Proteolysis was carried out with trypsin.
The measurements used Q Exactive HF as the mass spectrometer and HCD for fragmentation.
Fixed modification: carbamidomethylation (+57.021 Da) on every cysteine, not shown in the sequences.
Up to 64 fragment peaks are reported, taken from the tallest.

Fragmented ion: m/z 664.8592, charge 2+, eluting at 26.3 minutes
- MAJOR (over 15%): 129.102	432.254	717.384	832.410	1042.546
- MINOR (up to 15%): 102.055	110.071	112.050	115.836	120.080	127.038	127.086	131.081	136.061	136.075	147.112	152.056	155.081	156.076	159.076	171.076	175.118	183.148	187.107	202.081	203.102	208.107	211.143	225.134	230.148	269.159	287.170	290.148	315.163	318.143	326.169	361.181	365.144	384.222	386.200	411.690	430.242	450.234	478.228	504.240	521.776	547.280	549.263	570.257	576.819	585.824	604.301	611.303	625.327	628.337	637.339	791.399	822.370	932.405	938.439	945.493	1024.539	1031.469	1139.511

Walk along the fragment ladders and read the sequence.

With a charge of 2+, the precursor at m/z 664.8592 amounts to 1327.704 Da as a neutral molecule.

y ladder (C-terminus first), start = water + proton (19.018):
y1 175.118: +156.100 = R
y? 432.254: +257.136 = a gap that may be A + W, or E + K, or R + T (this step gives no order)
y? 547.280: +115.026 = possibly D
y? 604.301: +57.021 = G
y? 717.384: +113.083 = L/I
y? 832.410: +115.026 = D
y? 945.493: +113.083 = L/I
y? 1042.546: +97.053 = P
Gap from the last y ion to MH+: 286.17 = a gap, left open

The b ions, taken from the N-terminus, build up from a proton (1.007):
b2 159.076: +158.069 = a gap that may be A + S, or G + T (this step gives no order)
b3 287.170: +128.094 = K
b4 384.222: +97.052 = P

Reading, N- to C-terminus: <gap 158.069>KPLDLG<gap 115.026><gap 257.136>R (unresolved stretches are given as masses). Any L could be I.

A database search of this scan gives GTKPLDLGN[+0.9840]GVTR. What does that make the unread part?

158.069: GT, 158.069 by calculation
115.026: N[+0.9840], 115.027 by calculation
257.136: GVT, 257.138 by calculation
Calculated mass 1327.710 Da; observed 1327.704 Da.

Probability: 0.99
Matched peaks: 1042.546 y10, 432.254 y4, 717.384 y7, 832.410 y8, 604.301 y6, 585.824 y11++, 521.776 y10++, 269.159 b3-H2O, 945.493 y9, 175.118 y1, 183.148 int PL-CO, 230.148 int TK, 326.169 int PLD, 211.143 int PL, 547.280 y5, 287.170 b3, 576.819 y11-H2O++, 384.222 b4, 1024.539 y10-H2O, 159.076 b2, 611.303 int PLDLGN[+0.9840], 131.081 a2